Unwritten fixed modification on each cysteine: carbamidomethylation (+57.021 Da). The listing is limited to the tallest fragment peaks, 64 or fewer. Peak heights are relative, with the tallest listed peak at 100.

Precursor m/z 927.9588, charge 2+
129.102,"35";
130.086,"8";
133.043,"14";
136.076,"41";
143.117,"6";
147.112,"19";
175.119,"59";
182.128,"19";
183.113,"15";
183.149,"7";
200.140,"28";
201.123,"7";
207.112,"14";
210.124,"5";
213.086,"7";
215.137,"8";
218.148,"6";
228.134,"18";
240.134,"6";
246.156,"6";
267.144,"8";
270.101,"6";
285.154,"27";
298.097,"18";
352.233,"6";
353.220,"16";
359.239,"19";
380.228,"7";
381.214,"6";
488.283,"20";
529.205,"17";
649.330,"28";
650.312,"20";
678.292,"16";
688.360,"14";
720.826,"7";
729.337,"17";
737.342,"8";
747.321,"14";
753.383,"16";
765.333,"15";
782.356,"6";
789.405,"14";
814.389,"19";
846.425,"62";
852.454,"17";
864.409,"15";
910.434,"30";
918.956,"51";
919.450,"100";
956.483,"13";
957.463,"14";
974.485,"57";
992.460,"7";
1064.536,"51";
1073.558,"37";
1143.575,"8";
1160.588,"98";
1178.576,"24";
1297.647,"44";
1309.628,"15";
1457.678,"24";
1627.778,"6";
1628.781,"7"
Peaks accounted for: y1 at 175.12, y2 at 246.16, y3 at 359.24, y4 at 488.28, y6 at 688.36, y7 at 789.41, y8 at 846.43, y9 at 974.49, y10 at 1073.56, y11 at 1160.59, y12 at 1297.65, y12²⁺ at 649.33, y13 at 1457.68, y13²⁺ at 729.34, y15 at 1627.78, y15²⁺ at 814.39, b2 at 228.13, b3 at 285.15, b7 at 782.36, y9-H2O at 956.48, y9-NH3 at 957.46, y11-NH3 at 1143.58, y13-NH3²⁺ at 720.83, b2-H2O at 210.12, b3-H2O at 267.14, b4-H2O at 380.23, b4-NH3 at 381.21, b6-NH3 at 678.29, b7-NH3 at 765.33, b8-NH3 at 864.41, b9-NH3 at 992.46, a2 at 200.14, precursor-H2O²⁺ at 918.96, precursor-NH3²⁺ at 919.45, int. CH-CO at 270.10, int. CH at 298.10, imm C(cam) at 133.04, y15+i at 1628.78
Possible identities:
- QVGLCHSVQGTAEELAR - 0.99
Mods: only the fixed ones
Calculated monoisotopic mass: 1853.9054 Da
Matched intensity: 68%
Cleavages seen: 14 of 16
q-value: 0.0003
Observed mass: 1853.903 Da
Residues the ladder does not order: Q1-V2, A12-E13

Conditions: The sample: organism: human gut metagenome; material: feces. Protein digestion was performed with trypsin. Which instrument? Q Exactive HF.